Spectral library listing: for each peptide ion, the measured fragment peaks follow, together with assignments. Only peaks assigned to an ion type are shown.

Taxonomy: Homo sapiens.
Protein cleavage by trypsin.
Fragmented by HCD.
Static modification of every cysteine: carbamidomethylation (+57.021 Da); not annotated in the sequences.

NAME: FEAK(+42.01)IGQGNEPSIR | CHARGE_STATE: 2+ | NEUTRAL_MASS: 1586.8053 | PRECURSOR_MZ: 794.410
peak_mz,abundance %,assignment
120.081,8.8,F immonium
126.091,28.8,K(ac)-NH3 immonium
175.118,6.7,y(1)
242.149,16.9,internal AK(+42.01)
249.123,13.0,a(2)
256.202,8.3,internal K(+42.01)I-CO
277.117,22.7,b(2)
284.196,3.1,internal K(+42.01)I
341.219,2.4,internal K(+42.01)IG
348.155,8.3,b(3)
353.181,4.2,internal EAK(+42.01)-H2O
355.232,4.3,internal AK(+42.01)I
371.194,3.3,internal EAK(+42.01)
472.288,35.2,y(4)
518.259,21.3,b(4)
601.329,2.5,y(5)
631.344,4.6,b(5)
715.367,4.1,y(6)
772.391,28.7,y(7)
900.458,8.3,y(8)
940.444,8.4,y(9)-NH3
957.473,100.0,y(9)
1053.535,3.3,y(10)-NH3
1070.560,46.9,y(10)
1240.656,4.0,y(11)
1311.693,4.2,y(12)
$$$$
Confidence in the match: 0.99

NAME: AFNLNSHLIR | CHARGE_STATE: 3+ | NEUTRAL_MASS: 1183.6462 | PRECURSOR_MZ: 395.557
peak_mz,abundance %,assignment
110.072,3.3,H immonium
120.081,100.0,F immonium
175.119,12.6,y(1)
191.118,63.2,a(2)
200.140,30.6,internal NL-CO
219.113,10.3,b(2)
228.134,10.9,internal NL
234.124,2.4,internal FN-CO
262.119,7.4,internal FN
269.677,3.6,y(4)(2+)
288.203,8.1,y(2)
304.187,1.4,y(5)-H2O(2+)
313.192,2.9,y(5)(2+)
342.178,1.4,internal NLN
361.209,1.6,y(6)-H2O(2+)
361.700,2.6,y(6)-NH3(2+)
370.214,8.7,y(6)(2+)
375.206,3.1,internal FNL
401.287,12.1,y(3)
418.242,3.4,y(7)-NH3(2+)
426.756,17.0,y(7)(2+)
474.773,1.0,y(8)-H2O(2+)
475.264,12.5,y(8)-NH3(2+)
483.778,22.4,y(8)(2+)
538.346,10.1,y(4)
548.799,4.4,y(9)-NH3(2+)
557.312,5.0,y(9)(2+)
607.367,1.0,y(5)-H2O
625.379,20.9,y(5)
721.412,2.0,y(6)-H2O
722.394,5.0,y(6)-NH3
739.422,44.6,y(6)
852.506,6.1,y(7)
966.547,1.2,y(8)
$$$$
Confidence in the match: 0.99

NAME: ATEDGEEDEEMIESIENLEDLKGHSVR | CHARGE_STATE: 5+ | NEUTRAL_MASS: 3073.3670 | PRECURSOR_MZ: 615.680
peak_mz,abundance %,assignment
102.055,95.7,E immonium
104.053,43.0,M immonium
145.097,16.8,a(2)
155.081,12.0,b(2)-H2O
173.092,18.1,b(2)
173.128,41.8,internal SI-CO
175.118,11.9,y(1)
199.071,16.3,internal ES-H2O
201.123,12.7,internal SI
215.138,31.3,internal IE-CO
217.081,17.0,internal ES
217.136,60.9,internal MI-CO
227.066,12.3,internal ED-H2O
241.081,12.0,internal EE-H2O
243.133,39.3,internal IE
245.076,27.8,internal ED
245.131,17.4,internal MI
259.091,13.6,internal EE
261.090,12.1,internal EM
284.123,13.1,b(3)-H2O
356.108,14.5,internal EED-H2O
361.219,13.3,y(3)
374.119,16.8,internal EED
398.742,14.5,y(7)(2+)
417.159,11.4,b(4)
431.138,12.0,internal EDGE
456.254,15.4,y(8)(2+)
520.777,29.8,y(9)(2+)
555.299,50.8,y(5)
577.317,30.0,y(10)(2+)
585.212,20.1,b(6)-H2O
603.226,16.1,b(6)
625.824,12.7,y(11)-NH3(2+)
634.340,67.2,y(11)(2+)
683.392,18.9,y(6)
689.856,25.7,y(12)-H2O(2+)
690.354,30.9,y(12)-NH3(2+)
698.860,99.6,y(12)(2+)
714.249,12.5,b(7)-H2O
732.266,12.1,b(7)
755.402,32.7,y(13)(2+)
796.479,16.2,y(7)
798.918,86.9,y(14)(2+)
799.418,100.0,y(14)(2+) 13C
847.292,22.6,b(8)
854.432,21.9,y(15)-H2O(2+)
854.929,29.2,y(15)-NH3(2+)
863.439,86.3,y(15)(2+)
911.500,21.0,y(8)
919.980,19.9,y(16)(2+)
976.336,18.1,b(9)
1040.546,19.7,y(9)
1087.370,13.3,b(10)-H2O
1105.374,29.9,b(10)
1236.415,13.8,b(11)
$$$$
Confidence in the match: 0.99